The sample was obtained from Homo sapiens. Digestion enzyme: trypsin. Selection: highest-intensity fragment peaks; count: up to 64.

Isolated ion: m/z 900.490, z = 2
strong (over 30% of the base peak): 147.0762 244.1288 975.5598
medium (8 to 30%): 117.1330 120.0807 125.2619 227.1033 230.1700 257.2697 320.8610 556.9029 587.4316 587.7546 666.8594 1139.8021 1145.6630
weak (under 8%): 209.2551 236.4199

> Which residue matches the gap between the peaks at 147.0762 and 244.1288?
Gap 97.0526: proline (P), residue mass 97.0528.

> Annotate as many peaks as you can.
120.0807 imm. F; 147.0762 y1; 227.1033 y2-NH3; 230.1700 intact tag; 244.1288 y2; 587.4316 b1; 975.5598 b4; 1145.6630 b6

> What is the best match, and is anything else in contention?
[+229.1629]-K[+229.1629]IC[+57.0215]DGIFYTPQ (firm, 99%)

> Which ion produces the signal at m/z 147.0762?
The signal at m/z 147.0762 corresponds to y1, namely the last residue (Q), charge 1+.

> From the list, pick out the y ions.
y1 and y2.